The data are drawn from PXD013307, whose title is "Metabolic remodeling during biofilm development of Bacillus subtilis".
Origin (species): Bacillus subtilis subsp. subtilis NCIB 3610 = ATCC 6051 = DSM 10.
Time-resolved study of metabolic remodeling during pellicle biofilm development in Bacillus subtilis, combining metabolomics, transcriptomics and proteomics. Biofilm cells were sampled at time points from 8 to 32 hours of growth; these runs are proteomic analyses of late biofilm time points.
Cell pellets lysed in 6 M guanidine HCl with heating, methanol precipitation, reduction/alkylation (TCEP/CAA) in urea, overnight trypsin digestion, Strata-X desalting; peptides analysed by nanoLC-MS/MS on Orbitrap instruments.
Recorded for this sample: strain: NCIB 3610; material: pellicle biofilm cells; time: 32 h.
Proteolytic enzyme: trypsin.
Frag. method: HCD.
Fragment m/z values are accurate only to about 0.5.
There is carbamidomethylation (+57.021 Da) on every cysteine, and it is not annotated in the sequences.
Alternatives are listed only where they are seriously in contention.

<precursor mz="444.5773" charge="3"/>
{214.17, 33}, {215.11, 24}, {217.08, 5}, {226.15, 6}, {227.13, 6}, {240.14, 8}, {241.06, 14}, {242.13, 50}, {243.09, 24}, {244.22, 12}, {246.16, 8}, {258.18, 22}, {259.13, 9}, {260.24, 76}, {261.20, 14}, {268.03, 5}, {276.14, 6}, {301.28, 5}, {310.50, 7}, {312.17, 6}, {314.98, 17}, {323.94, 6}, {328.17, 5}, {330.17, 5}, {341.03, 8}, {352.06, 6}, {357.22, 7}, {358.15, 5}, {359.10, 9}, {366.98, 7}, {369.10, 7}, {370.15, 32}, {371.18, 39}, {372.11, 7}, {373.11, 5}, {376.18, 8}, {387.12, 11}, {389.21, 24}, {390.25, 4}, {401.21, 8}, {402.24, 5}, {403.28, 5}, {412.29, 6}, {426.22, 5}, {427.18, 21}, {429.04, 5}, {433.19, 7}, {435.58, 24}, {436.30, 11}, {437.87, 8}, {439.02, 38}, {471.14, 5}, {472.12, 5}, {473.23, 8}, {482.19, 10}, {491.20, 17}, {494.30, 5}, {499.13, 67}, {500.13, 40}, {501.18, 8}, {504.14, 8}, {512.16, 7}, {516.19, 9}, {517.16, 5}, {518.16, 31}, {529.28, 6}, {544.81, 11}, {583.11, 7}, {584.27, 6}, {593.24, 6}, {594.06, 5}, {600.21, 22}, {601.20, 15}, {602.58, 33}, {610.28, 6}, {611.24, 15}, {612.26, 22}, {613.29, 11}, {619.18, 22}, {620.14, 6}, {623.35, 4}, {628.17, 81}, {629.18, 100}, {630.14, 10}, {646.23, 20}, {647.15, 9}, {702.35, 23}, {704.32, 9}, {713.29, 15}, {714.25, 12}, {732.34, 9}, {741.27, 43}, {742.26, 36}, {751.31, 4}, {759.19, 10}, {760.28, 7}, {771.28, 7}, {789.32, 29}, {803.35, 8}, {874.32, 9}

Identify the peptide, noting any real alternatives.
KDTLAAIKDNDK
Confidence: 0.99
Alternatives: none in contention

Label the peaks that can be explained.
mz,ion
226.15,b(2)-H2O
246.16,y(4)++
376.18,y(3)
437.87,y(8)++
473.23,y(4)-H2O
491.20,y(4)
494.30,y(9)++
529.28,b(5)
544.81,y(10)++
600.21,b(6)
602.58,y(11)++
619.18,y(5)
620.14,y(5) isotope
713.29,b(7)
732.34,y(6)
803.35,y(7)
874.32,y(8)

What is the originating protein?
ABC transporter glutamine-binding protein GlnH (glnH, O34563), residues 36 to 47.

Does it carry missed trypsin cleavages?
2; cleavage was missed after K1 and K8.

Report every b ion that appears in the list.
b5, b6 and b7.